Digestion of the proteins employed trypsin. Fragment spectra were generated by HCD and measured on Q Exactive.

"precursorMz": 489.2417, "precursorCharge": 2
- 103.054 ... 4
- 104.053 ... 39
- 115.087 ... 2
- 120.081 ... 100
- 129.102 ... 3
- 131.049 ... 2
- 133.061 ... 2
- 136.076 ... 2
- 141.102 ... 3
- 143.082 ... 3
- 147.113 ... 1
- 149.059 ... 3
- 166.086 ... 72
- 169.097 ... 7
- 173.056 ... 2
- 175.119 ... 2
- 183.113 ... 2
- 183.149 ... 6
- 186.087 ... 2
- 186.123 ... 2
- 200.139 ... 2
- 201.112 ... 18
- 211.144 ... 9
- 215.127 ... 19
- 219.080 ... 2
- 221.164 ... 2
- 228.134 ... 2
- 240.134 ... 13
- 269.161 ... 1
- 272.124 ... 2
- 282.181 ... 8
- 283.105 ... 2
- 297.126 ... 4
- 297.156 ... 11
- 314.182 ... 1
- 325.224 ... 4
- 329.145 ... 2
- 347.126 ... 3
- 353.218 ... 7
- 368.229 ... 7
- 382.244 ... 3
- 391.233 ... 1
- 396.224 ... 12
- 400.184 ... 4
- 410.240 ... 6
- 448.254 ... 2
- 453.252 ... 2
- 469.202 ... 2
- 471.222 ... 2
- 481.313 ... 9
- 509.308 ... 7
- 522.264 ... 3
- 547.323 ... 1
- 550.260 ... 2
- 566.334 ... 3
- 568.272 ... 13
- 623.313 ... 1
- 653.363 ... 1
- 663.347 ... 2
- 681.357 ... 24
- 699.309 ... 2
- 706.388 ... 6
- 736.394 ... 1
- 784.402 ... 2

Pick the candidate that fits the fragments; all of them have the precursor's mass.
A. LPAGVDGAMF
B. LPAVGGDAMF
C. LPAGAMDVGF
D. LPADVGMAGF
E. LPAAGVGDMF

LPAAGVGDMF (E).

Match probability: 0.99
Fragment assignments: F immonium at 120.08; y1 at 166.09; M immonium at 104.05; b8 at 681.36; internal PAA at 240.13; internal PAAGV at 396.22; internal PAAG at 297.16; b2 at 211.14; a6 at 481.31; b3 at 282.18; b6 at 509.31; internal PA at 169.10; b4 at 353.22; a2 at 183.15; b5 at 410.24; a4 at 325.22; y2 at 297.13; a5 at 382.24; internal PA-CO at 141.10; internal AA at 143.08; b7 at 566.33; internal GVGD at 329.15; internal AA-CO at 115.09; internal VGD at 272.12; b8-H2O at 663.35; internal AGV at 228.13; internal GD at 173.06; a8 at 653.36